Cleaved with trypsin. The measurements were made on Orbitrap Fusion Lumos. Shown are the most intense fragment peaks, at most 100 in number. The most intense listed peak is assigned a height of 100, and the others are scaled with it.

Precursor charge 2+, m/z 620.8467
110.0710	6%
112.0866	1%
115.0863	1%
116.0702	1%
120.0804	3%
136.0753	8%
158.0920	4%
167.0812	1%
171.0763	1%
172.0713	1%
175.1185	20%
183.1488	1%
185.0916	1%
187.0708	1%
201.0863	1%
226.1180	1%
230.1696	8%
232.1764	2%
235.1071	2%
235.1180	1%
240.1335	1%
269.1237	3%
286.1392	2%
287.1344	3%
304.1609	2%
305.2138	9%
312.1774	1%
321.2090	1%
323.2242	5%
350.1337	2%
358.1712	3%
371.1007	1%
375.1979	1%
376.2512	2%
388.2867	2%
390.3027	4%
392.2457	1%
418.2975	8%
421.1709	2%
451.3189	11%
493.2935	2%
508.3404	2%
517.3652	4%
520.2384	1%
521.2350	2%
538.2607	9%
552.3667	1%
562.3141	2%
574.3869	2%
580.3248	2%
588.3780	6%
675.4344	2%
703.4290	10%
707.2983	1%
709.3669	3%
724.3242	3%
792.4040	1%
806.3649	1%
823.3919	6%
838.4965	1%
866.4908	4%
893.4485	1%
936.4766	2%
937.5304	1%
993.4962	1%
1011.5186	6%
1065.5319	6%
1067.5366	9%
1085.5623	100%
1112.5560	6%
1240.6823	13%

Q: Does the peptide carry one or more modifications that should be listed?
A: Yes. To report: a TMTpro tag on the N-terminus.

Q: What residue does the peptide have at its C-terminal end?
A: R, arginine.

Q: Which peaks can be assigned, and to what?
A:
175.12,y1
1240.68,precursor
703.43,b4
305.21,cleaved tag
538.26,y4
418.30,b1
136.08,immonium Y
823.39,y7
390.30,a1
158.09,y1-NH3
517.37,b2
866.49,b5
724.32,y6
358.17,y3-NH3
287.13,y2-NH3
574.39,b3
350.13,int GEY
521.24,y4-NH3
286.14,int VGE
675.43,a4
421.17,int GEYA
304.16,y2
112.09,immonium R-NH3
937.53,b6
806.36,y7-NH3
838.50,a5
707.30,y6-NH3
375.20,y3

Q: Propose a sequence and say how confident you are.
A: {"(+304.21)-IVGEYAER": 0.99}

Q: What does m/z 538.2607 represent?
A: The ion observed at m/z 538.2607 is y4. It represents the last 4 residues (YAER), charge 1+.

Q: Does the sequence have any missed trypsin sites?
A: No site was missed.

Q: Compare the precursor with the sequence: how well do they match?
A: The theoretical value, m/z 620.8465, yields a relative error of +0.4 ppm.

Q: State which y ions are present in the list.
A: y1, y2, y3, y4, y6 and y7.